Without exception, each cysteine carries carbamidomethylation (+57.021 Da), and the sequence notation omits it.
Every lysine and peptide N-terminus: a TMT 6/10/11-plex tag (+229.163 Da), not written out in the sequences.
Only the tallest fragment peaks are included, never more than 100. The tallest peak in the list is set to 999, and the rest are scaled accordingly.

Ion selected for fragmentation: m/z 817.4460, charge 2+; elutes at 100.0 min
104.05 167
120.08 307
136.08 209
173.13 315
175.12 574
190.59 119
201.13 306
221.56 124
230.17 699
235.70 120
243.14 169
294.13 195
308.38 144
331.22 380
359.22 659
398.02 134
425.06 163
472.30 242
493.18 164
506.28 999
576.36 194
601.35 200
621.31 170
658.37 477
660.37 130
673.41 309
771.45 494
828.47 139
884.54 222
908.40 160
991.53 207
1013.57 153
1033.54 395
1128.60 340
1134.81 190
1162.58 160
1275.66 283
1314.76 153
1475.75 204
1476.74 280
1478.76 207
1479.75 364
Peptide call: ELEGLLEDMSIR
Reliability: secure
Not ruled out: none found
Mods: only the fixed ones | Molecular formula: C67[13C]4H121N16[15N]O24S | Precursor mass error: +10.9 ppm | Bonds covered: 9 of 11 | Source protein: Transport and Golgi organization protein 1 homolog (Mia3, Q8BI84) | Position in protein: 928-939 | Measured neutral mass: 1632.877 Da | Residues the ladder does not order: M9-I11
Peaks accounted for: y1 = 175.12, y4 = 506.28, y5 = 621.31, y9 = 1033.54, y10 = 1162.58, y11 = 1275.66, b1 = 359.22, b2 = 472.30, b3 = 601.35, b4 = 658.37, b5 = 771.45, b6 = 884.54, b7 = 1013.57, b8 = 1128.60, a1 = 331.22, int(SI-28) = 173.13, int(SI) = 201.13, int(LE) = 243.14, M immonium = 104.05, intact tag = 230.17

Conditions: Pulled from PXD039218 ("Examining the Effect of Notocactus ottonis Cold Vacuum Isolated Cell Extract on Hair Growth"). Recorded for this sample: organism: Mus musculus; material: skin; treatment: vehicle (propylene glycol, ethanol, water); time: 1 week; fraction: 4. Proteins were digested with trypsin. Instrument and fragmentation method: Q Exactive, HCD.